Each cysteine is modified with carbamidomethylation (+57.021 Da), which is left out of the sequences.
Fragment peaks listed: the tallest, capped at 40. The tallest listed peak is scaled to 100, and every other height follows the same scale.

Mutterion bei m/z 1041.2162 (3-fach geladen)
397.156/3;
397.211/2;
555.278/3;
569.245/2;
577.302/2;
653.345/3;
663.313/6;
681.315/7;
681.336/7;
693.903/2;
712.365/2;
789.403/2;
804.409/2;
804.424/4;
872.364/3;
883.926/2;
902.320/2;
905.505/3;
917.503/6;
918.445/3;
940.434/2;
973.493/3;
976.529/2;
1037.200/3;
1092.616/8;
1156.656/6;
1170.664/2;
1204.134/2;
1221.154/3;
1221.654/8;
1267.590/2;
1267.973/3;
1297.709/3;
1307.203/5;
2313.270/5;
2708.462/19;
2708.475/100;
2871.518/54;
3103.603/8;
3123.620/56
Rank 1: YSYPGIEQTLNAANLEAAVAKLGNNAVTTK
Confidence in the match: 0.60
Close rivals: anything else - 0.40
Neutral mass: 3120.627 Da
Explained peaks:
mz,ion
397.21,PGIE internal
663.31,b6-H2O
681.32,b6
804.42,y8
917.50,y9
976.53,y20-H2O++
1092.62,y22++
1221.15,y24++
1221.65,y24++ isotope
1297.71,y26-NH3++
2708.46,y27
2871.52,y28

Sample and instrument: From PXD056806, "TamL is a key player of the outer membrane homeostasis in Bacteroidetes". Sample origin: Flavobacterium johnsoniae. The sample: medium: CYE medium. Proteins were digested with trypsin. Instrument of acquisition: timsTOF Pro.